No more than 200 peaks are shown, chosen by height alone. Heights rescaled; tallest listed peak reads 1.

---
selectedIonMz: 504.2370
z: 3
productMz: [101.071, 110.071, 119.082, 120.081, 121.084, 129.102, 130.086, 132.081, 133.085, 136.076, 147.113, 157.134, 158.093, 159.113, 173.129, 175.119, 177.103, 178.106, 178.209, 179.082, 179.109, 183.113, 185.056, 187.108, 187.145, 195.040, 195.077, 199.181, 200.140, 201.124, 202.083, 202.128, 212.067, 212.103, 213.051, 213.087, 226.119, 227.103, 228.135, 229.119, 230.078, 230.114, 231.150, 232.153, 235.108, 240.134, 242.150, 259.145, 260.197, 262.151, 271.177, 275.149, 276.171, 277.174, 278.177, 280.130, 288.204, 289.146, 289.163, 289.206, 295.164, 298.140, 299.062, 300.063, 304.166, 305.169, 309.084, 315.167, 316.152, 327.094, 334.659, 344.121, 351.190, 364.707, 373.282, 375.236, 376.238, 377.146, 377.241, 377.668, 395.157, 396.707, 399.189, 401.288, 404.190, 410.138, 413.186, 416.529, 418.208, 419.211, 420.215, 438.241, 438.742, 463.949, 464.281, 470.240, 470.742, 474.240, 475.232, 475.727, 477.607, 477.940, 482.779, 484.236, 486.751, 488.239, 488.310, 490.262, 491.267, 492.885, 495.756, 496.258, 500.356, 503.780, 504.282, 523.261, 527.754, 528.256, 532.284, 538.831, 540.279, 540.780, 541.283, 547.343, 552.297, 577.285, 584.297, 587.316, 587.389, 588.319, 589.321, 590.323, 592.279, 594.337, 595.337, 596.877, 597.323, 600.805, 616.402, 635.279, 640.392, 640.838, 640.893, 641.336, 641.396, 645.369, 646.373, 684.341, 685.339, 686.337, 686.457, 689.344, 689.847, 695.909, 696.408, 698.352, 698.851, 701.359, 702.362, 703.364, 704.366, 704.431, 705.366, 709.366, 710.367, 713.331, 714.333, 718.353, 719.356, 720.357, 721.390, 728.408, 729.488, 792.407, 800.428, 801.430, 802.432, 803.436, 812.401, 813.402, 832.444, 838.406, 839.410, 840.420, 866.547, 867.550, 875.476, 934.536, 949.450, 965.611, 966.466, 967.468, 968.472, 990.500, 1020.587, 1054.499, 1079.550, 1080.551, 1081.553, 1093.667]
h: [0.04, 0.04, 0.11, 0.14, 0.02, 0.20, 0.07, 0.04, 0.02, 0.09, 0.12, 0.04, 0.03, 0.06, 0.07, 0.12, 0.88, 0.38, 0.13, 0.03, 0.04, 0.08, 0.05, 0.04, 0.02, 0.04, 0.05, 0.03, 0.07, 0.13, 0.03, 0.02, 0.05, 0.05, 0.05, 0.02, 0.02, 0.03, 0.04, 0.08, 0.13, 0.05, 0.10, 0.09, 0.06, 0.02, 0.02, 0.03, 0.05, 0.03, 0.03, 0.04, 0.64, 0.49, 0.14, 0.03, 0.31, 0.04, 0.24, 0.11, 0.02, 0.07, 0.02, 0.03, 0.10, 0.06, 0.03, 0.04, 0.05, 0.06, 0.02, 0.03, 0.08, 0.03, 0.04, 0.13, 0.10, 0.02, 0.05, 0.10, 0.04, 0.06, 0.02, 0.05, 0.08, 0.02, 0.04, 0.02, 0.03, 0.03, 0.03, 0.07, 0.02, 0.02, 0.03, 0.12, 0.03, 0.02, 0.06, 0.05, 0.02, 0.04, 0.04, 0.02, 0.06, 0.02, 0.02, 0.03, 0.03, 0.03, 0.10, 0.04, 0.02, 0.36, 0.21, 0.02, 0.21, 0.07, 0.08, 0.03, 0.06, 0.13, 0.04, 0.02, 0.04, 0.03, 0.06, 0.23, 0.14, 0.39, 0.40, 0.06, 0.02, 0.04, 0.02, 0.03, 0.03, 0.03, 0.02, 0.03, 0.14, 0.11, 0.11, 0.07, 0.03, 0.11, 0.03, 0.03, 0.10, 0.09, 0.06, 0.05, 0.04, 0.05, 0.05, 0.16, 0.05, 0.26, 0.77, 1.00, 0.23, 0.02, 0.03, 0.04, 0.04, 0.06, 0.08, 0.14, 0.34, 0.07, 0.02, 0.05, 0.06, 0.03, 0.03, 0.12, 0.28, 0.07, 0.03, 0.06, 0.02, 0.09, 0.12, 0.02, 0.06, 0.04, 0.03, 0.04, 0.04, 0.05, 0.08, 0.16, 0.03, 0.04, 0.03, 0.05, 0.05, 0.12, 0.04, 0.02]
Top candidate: unidentified

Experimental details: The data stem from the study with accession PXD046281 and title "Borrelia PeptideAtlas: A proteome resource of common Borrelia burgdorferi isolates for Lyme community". The analysed material came from Borreliella burgdorferi. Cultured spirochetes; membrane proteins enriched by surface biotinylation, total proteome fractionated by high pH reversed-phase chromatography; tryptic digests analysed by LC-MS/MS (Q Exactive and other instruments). The sample: run type: fraction series; strain: B31-5A4; extract: total proteome, high pH reversed-phase fractionation; fraction: fraction 13.